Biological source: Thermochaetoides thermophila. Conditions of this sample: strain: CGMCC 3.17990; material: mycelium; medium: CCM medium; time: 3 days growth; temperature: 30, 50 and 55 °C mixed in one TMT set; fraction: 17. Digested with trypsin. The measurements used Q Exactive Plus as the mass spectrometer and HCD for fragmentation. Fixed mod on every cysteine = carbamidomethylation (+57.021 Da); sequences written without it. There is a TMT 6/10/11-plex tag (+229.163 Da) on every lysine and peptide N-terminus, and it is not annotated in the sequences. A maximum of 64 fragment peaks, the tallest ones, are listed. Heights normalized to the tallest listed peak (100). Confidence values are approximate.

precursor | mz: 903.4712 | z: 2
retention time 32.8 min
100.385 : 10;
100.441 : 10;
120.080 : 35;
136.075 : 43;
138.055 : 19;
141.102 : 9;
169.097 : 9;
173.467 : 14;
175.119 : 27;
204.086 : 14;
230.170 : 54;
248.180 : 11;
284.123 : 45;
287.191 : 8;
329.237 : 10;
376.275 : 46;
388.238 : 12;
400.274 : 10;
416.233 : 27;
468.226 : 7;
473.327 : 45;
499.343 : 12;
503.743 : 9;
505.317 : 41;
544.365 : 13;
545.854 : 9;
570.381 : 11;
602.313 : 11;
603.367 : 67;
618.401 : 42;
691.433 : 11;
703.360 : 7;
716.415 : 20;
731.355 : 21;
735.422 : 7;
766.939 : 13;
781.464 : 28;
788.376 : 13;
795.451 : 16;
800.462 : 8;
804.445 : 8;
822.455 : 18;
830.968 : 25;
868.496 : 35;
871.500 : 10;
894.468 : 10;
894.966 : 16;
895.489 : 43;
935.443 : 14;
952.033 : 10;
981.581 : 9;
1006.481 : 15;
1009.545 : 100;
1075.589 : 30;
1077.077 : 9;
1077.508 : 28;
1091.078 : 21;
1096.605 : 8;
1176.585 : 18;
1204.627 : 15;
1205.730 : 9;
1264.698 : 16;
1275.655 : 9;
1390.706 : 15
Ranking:
- GEWEGFAAVVNLER (confident, 99%)
Theoretical neutral mass: 1804.9311 Da; Error: -1.8 ppm; Matched intensity: 31%; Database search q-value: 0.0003; Protein: Dipeptidyl peptidase 3 (CTHT_0009590, G0S0D1); Protein positions: 325-338; Species: Chaetomium thermophilum
Fragment assignments:
Imm-F: 120.080
y1: 175.119
cleaved tag: 230.170
b1: 287.191
a2: 388.238
b2: 416.233
b3: 602.313
a4: 703.360
b4: 731.355
b5: 788.376
y7: 800.462
y8: 871.500
precursor-H2O²⁺: 894.468
precursor-H2O²⁺ M+1: 894.966
b6: 935.443
b7: 1006.481
y10: 1075.589
b8: 1077.508
b9: 1176.585
y11: 1204.627
b10: 1275.655
y12: 1390.706